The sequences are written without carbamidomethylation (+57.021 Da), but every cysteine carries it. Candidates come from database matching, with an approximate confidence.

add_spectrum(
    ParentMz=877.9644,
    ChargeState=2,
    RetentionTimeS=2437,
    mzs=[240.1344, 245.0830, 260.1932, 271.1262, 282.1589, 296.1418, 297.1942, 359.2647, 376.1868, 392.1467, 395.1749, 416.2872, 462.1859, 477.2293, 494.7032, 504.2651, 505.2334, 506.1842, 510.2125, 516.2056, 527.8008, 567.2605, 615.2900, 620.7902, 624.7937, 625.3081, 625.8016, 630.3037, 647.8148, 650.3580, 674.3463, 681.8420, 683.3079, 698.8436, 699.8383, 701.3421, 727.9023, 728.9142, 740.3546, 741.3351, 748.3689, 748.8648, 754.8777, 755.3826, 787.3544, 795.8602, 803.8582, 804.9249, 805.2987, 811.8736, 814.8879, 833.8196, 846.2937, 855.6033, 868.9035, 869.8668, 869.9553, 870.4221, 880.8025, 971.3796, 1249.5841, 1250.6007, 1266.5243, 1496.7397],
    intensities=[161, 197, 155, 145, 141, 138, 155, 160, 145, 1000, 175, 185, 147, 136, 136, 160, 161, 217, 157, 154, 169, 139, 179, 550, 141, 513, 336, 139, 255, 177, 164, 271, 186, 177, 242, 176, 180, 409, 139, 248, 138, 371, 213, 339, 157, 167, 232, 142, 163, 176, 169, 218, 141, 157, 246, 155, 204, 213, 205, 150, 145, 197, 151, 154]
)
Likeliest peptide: NADRPFPANQEVGVLK
Confidence: 90%
Modifications: none
Formula: C77H123N23O24
Calculated mass: 1753.9111 Da
Mass error: +1.8 ppm
Bonds covered: 7 of 15
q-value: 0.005
Observed mass: 1753.914 Da
Explained peaks: y_2 260.1932; y_3 359.2647; y_4 416.2872; y_10^2 527.8008; b_11^2 620.7902; b_13^2 698.8436; b_6 701.3421; y_13^2 727.9023; b_14^2 748.3689; b_15^2 804.9249

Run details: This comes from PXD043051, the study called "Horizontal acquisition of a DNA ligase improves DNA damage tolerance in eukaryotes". Organism: Adineta vaga. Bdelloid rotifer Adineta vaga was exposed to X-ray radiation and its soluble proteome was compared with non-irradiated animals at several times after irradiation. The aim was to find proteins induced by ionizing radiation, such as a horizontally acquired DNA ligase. Experimental condition: material: whole animal soluble protein extract. Proteins were proteolysed with trypsin. Instrument: timsTOF Pro.